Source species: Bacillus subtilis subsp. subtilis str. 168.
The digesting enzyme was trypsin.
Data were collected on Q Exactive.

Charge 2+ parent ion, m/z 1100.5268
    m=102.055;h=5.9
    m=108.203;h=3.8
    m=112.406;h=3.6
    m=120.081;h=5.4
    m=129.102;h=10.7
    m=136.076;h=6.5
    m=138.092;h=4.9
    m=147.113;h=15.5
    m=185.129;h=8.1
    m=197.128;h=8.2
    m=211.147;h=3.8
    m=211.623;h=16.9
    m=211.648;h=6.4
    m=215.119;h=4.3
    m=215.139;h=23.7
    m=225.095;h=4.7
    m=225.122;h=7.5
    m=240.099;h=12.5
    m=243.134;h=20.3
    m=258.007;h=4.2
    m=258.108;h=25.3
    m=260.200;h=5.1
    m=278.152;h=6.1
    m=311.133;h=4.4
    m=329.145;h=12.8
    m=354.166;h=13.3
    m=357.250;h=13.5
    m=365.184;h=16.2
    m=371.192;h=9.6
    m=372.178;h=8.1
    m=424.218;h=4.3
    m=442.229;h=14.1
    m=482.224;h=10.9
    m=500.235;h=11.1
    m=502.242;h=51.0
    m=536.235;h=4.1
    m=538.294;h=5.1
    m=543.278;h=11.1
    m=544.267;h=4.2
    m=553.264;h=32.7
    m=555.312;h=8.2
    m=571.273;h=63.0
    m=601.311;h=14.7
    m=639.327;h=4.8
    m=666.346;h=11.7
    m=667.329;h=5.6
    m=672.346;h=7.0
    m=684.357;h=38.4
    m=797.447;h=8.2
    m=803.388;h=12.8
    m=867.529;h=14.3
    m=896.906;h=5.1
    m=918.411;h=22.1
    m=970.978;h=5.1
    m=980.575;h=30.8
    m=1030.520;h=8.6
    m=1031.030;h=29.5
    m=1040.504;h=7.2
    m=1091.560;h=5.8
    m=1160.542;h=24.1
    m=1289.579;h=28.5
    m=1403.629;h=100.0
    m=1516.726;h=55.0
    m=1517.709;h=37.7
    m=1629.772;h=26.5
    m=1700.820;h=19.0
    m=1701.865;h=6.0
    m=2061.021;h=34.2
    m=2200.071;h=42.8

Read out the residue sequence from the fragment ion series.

The precursor ion (m/z 1100.5268, charge 2+) has a neutral mass of 2199.039 Da.

For the y series, read from the C-terminus and start from water plus a proton (19.018):
y1 147.113: +128.095 = K
y2 278.152: +131.039 = M
y3 365.184: +87.032 = S
y4 502.242: +137.058 = H
y5 601.311: +99.069 = V
y6 672.346: +71.035 = A
y7 803.388: +131.042 = M
y8 918.411: +115.023 = D
y10 1160.542: +242.131 = possibly E + L/I, or K + N (order not shown)
y11 1289.579: +129.037 = E
y12 1403.629: +114.050 = N
y13 1516.726: +113.097 = L/I
From the final y ion to the whole peptide (MH+): 683.32 = an unresolved gap

The b series goes from the N-terminus, and its starting value is a proton (1.007):
b2 243.134: +242.127 = possibly E + L/I, or K + N (order not shown)
b3 372.178: +129.044 = E
b4 500.235: +128.057 = Q
b5 571.273: +71.038 = A
b6 684.357: +113.084 = L/I
b7 797.447: +113.090 = L/I

Result: {242.127}EQALLNE{242.131}DMAVHSMK, incomplete where a mass is shown. Mass does not tell L from I, so L stands for either.

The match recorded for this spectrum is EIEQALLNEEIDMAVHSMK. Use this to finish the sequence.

242.127 Da is EI, whose residues add up to 242.127.
242.131 Da is EI, whose residues add up to 242.127.
The whole peptide comes to 2199.055 Da, against 2199.039 measured.

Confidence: very likely
Fragment ions:
ion	m/z
a1	102.055
y1-H2O	129.102
y1	147.113
internal AL	185.129
a2	215.139
b2-H2O	225.122
internal EQ-H2O	240.099
b2	243.134
internal EQ	258.108
y2	278.152
internal EQA-H2O	311.133
internal EQA	329.145
b3-H2O	354.166
y3	365.184
internal IEQ	371.192
b3	372.178
internal IEQA	442.229
b4-H2O	482.224
b4	500.235
y4	502.242
a5	543.278
b5-H2O	553.264
b5	571.273
y5	601.311
b6-H2O	666.346
b6-NH3	667.329
y6	672.346
b6	684.357
b7	797.447
y7	803.388
y8	918.411
y10	1160.542
y11	1289.579
y12	1403.629
y13	1516.726
y14	1629.772
y15	1700.820
precursor	2200.071